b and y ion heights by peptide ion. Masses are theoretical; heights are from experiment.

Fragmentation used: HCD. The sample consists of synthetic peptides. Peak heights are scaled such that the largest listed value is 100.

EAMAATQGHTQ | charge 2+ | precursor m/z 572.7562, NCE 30
147.076  10 (y1), 201.087  81 (b2), 248.124  10 (y2), 285.635  1 (y5²⁺), 332.127  36 (b3), 336.159  8 (y6²⁺)
371.678  3 (y7²⁺), 403.165  14 (b4), 407.196  2 (y8²⁺), 442.204  36 (y4), 472.716  14 (y9²⁺), 474.202  6 (b5)
508.235  1 (y10²⁺), 570.263  28 (y5), 575.249  1 (b6), 671.311  96 (y6), 742.348  100 (y7), 813.385  82 (y8)
897.388  1 (b9), 944.425  28 (y9), 1015.463  2 (y10)

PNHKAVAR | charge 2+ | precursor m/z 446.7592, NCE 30
175.119  22 (y1), 212.103  28 (b2), 246.156  9 (y2), 341.211  99 (y6²⁺), 345.224  15 (y3), 349.162  23 (b3)
398.233  62 (y7²⁺), 416.262  100 (y4), 544.357  99 (y5), 548.294  4 (b5), 681.415  78 (y6), 718.399  6 (b7)
795.458  17 (y7)

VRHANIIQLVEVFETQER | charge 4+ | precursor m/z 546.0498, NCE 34
175.119  10 (y1), 267.138  2 (y4²⁺), 289.662  5 (b5²⁺), 304.162  4 (y2), 311.519  3 (b8³⁺), 346.204  15 (b6²⁺)
402.746  13 (b7²⁺), 405.193  3 (y6²⁺), 432.220  8 (y3), 464.273  2 (b4), 466.775  100 (b8²⁺), 523.317  60 (b9²⁺)
533.268  39 (y4), 572.851  16 (b10²⁺), 578.316  6 (b5), 637.372  21 (b11²⁺), 662.310  39 (y5), 686.907  3 (b12²⁺)
691.400  15 (b6), 760.441  1 (b13²⁺), 804.484  18 (b7), 809.379  48 (y6), 908.447  13 (y7), 932.542  13 (b8)
1037.490  15 (y8), 1045.626  6 (b9), 1273.738  2 (b11)

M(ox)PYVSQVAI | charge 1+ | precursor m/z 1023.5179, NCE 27
203.139  2 (y2), 245.095  36 (b2), 302.207  4 (y3), 408.159  59 (b3), 430.266  4 (y4), 507.227  100 (b4)
517.298  5 (y5), 594.259  30 (b5), 616.366  5 (y6), 722.318  55 (b6), 779.430  2 (y7), 821.386  91 (b7)
876.483  4 (y8), 892.423  33 (b8)

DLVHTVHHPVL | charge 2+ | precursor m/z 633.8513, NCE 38
132.102  28 (y1), 229.118  100 (b2), 231.170  41 (y2), 328.187  7 (b3), 328.223  83 (y3), 465.246  44 (b4)
470.243  34 (b8²⁺), 566.293  64 (b5), 568.304  9 (b10²⁺), 602.341  13 (y5), 665.362  37 (b6), 802.421  90 (b7)
939.516  28 (y8)

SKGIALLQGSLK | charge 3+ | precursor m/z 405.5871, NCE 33
147.113  52 (y1), 216.134  19 (b2), 260.197  26 (y2), 266.658  2 (y5²⁺), 273.156  5 (b3), 347.229  15 (y3)
386.240  27 (b4), 404.250  94 (y4), 406.255  3 (b8²⁺), 457.277  77 (b5), 532.309  73 (y5), 570.361  100 (b6)
645.393  55 (y6), 683.445  9 (b7), 758.477  5 (y7), 829.514  2 (y8)

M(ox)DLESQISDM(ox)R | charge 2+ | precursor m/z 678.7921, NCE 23
175.119  6 (y1), 263.070  42 (b2), 322.154  19 (y2), 376.154  62 (b3), 437.181  15 (y3), 491.219  2 (y8²⁺)
505.196  49 (b4), 524.213  88 (y4), 547.761  5 (y9²⁺), 592.228  11 (b5), 637.297  47 (y5), 720.287  17 (b6)
765.356  28 (y6), 833.371  36 (b7), 852.388  100 (y7), 920.403  4 (b8), 981.431  74 (y8), 1035.430  6 (b9)
1094.515  28 (y9), 1209.542  8 (y10)

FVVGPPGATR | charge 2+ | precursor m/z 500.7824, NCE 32
175.119  11 (y1), 247.144  44 (b2), 251.143  4 (y5²⁺), 299.669  37 (y6²⁺), 328.180  2 (y7²⁺), 346.213  2 (b3)
377.714  1 (y8²⁺), 403.234  2 (b4), 404.225  3 (y4), 598.331  34 (y6), 655.352  85 (y7), 754.421  100 (y8)
853.489  3 (y9)

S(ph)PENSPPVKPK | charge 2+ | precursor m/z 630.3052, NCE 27
147.113  3 (y1), 244.166  67 (y2), 265.058  5 (b2), 372.261  21 (y3), 394.101  10 (b3), 433.758  6 (y8²⁺)
498.280  38 (y9²⁺), 508.144  6 (b4), 546.806  100 (y10²⁺), 568.382  10 (y5), 595.176  12 (b5), 665.434  64 (y6)
752.466  30 (y7), 866.509  88 (y8), 888.350  6 (b8), 995.552  7 (y9), 1016.445  9 (b9)